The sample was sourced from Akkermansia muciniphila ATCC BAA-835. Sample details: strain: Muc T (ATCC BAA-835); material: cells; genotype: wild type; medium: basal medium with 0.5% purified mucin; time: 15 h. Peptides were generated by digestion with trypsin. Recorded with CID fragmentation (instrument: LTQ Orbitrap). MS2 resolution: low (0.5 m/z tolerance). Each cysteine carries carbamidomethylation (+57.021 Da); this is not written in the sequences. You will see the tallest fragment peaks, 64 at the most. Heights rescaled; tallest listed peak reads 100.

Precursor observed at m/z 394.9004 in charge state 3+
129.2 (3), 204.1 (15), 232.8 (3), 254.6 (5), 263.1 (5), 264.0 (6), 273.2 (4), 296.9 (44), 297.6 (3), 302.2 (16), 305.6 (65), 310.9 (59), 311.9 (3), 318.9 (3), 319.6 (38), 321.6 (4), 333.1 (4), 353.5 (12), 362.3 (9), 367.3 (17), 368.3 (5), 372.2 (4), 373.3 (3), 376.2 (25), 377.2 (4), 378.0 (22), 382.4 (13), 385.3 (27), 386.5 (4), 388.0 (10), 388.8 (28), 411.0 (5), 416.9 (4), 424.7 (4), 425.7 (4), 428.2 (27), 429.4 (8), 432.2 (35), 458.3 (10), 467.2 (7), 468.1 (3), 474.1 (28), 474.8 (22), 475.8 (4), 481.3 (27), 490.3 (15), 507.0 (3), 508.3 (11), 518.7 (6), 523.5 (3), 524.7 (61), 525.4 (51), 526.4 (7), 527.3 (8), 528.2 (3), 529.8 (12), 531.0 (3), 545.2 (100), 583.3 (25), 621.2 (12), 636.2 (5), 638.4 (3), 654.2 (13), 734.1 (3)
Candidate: QGKNPLIVEGK
Probability correct: 0.99
Mods: none
Elemental formula: C52H91N15O16
Error: +2.2 ppm
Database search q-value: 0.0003
Protein's organism: Akkermansia muciniphila
Peak identities: y2 = 204.1, y3 = 333.1, y4 = 432.2, y5 = 545.2, y5 2+ = 273.2, b4 = 428.2, b5 = 525.4, b5 2+ = 263.1, b6 = 638.4, b6 2+ = 319.6, b7 2+ = 376.2, b8 2+ = 425.7, b7-H2O 2+ = 367.3, b9-H2O 2+ = 481.3, b9 2+ or y9-H2O 2+ = 490.3, prec-H2O 3+ = 388.8, b4 iso1 = 429.4, b5 iso1 = 526.4